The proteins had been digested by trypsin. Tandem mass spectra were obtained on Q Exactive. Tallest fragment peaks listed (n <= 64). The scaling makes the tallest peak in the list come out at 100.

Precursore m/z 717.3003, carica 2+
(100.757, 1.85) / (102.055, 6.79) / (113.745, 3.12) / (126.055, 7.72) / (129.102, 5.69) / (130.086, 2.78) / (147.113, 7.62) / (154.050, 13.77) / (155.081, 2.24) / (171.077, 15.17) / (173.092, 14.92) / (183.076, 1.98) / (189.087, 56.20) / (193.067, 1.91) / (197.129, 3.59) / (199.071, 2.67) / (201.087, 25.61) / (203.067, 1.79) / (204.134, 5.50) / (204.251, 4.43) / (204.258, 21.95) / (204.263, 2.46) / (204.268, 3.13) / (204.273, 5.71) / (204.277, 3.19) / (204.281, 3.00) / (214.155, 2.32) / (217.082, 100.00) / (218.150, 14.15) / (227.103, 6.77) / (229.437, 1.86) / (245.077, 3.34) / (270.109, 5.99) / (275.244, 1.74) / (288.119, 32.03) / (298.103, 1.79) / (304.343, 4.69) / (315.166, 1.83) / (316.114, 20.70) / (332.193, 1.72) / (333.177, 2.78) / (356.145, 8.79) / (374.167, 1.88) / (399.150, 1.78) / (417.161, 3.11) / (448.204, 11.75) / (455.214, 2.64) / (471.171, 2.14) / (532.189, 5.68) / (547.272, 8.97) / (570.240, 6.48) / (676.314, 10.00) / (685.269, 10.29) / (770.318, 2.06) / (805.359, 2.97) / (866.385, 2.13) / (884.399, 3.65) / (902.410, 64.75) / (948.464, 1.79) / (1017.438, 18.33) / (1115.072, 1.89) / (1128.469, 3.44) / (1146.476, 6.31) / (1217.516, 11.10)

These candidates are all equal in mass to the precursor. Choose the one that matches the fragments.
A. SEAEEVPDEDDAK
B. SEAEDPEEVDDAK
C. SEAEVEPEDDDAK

Result: B, SEAEDPEEVDDAK.

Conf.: 0.99
Peak identities: {"immonium E": 102.06, "y(1)-H2O": 129.10, "y(1)-NH3": 130.09, "y(1)": 147.11, "EA-CO internal": 173.09, "EA-H2O internal": 183.08, "a(2)": 189.09, "b(2)-H2O": 199.07, "EA internal": 201.09, "b(2)": 217.08, "y(2)": 218.15, "PE internal": 227.10, "ED internal": 245.08, "b(3)-H2O": 270.11, "b(3)": 288.12, "AED-H2O internal": 298.10, "y(3)-H2O": 315.17, "AED internal": 316.11, "y(3)": 333.18, "PEE internal": 356.15, "b(4)-H2O": 399.15, "b(4)": 417.16, "y(4)": 448.20, "PEEV internal": 455.21, "EDPE internal": 471.17, "b(5)": 532.19, "y(5)": 547.27, "PEEVD internal": 570.24, "y(6)": 676.31, "PEEVDD internal": 685.27, "y(7)": 805.36, "y(8)-H2O": 884.40, "y(8)": 902.41, "y(9)": 1017.44, "y(10)-H2O": 1128.47, "y(10)": 1146.48, "y(11)": 1217.52}